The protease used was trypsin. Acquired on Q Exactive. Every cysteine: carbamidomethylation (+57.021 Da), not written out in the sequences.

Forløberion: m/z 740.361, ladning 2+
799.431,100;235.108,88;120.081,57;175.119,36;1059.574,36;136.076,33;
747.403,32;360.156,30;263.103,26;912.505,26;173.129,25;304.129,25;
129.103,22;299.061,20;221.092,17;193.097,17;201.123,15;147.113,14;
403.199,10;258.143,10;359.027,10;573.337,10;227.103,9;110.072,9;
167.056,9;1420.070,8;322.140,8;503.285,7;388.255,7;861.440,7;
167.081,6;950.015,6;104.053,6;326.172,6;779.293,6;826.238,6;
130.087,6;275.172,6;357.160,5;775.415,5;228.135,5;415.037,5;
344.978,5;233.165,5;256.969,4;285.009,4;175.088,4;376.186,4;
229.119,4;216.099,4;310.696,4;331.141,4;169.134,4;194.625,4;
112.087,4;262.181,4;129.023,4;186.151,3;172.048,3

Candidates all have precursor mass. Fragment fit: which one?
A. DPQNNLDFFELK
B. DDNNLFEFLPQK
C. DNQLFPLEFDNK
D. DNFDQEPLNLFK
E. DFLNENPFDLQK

E fits best.

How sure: 99%
Fragment ions:
147.113	y1
275.172	y2
388.255	y3
503.285	y4
747.403	y6
861.440	y7
263.103	b2
376.186	b3
129.103	y1-H2O
130.087	y1-NH3
258.143	y2-NH3
235.108	a2
360.156	internal PFD
120.081	immonium F